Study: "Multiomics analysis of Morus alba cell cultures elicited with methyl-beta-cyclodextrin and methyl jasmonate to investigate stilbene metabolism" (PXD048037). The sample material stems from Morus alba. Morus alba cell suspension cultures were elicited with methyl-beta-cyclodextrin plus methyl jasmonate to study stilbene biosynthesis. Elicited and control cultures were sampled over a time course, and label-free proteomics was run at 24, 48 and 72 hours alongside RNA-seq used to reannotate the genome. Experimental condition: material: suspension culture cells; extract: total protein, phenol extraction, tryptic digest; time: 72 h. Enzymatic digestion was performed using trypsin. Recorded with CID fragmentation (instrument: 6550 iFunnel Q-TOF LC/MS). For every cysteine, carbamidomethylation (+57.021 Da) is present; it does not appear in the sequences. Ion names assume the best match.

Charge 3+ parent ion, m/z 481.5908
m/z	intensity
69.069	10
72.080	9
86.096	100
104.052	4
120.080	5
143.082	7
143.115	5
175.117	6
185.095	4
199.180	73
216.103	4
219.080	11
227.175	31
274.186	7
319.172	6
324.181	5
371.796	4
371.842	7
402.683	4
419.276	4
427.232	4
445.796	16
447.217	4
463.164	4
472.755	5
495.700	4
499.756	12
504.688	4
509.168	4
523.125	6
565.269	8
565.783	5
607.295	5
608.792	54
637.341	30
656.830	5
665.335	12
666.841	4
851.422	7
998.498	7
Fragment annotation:
* 175.117 = y(1)+
* 274.186 = y(2)+
* 637.341 = y(5)+
* 319.172 = y(5)++
* 851.422 = y(7)+
* 998.498 = y(8)+
* 499.756 = y(8)++
* 565.269 = y(9)++
* 608.792 = y(10)++
* 665.335 = y(11)++
* 227.175 = b(2)+
* 656.830 = y(11)-NH3++
* 427.232 = b(4)-H2O+
* 199.180 = a(2)+
* 219.080 = SM internal
* 72.080 = immonium V
* 86.096 = immonium L/I
* 104.052 = immonium M
* 120.080 = immonium F
Potential peptides:
- ILSMFDVPHEVR (confidence 0.90)
Elemental formula: C65H103N17O18S
Theoretical neutral mass: 1441.7388 Da
Precursor mass error: +8.2 ppm
Bond coverage: 8 of 11
Observed mass: 1441.751 Da